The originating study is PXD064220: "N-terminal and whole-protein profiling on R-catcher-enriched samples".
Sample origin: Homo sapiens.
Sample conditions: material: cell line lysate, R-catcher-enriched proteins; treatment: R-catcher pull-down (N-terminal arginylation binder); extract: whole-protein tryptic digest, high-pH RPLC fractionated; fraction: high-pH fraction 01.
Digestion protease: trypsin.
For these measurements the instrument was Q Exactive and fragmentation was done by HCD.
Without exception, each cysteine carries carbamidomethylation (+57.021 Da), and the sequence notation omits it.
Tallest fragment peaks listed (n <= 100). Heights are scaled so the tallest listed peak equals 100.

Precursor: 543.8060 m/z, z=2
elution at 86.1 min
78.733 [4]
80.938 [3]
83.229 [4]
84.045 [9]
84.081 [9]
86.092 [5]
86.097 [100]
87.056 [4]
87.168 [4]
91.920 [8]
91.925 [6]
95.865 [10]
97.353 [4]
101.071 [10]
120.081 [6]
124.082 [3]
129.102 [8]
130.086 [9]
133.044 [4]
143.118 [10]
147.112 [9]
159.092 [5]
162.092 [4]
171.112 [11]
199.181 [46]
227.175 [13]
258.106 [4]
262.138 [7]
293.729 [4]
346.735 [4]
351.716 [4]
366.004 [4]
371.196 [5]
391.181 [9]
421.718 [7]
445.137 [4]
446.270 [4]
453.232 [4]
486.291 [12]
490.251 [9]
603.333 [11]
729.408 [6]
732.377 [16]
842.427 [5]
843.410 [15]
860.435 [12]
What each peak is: [(147.11, "y1 +K"), (262.14, "y2 +D"), (391.18, "y3 +E"), (490.25, "y4 +V"), (603.33, "y5 +L"), (732.38, "y6 +E"), (860.44, "y7 +Q"), (227.18, "b2 +LL"), (129.10, "y1-H2O"), (130.09, "y1-NH3"), (842.43, "y7-H2O"), (843.41, "y7-NH3"), (421.72, "y7-H2O²⁺"), (199.18, "a2"), (258.11, "int(QE)"), (84.05, "imm(E-H2O)"), (84.08, "imm(K-NH3)"), (86.10, "imm(L/I)"), (101.07, "imm(Q)")]
Possible sequences:
#1 LLQELVEDK | secure, 99%
PTMs: none
Elemental formula: C48H83N11O17
Monoisotopic mass: 1085.5968 Da
Matched intensity: 68%
Backbone bonds with an ion: 7 of 8
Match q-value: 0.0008
Taxon: Homo sapiens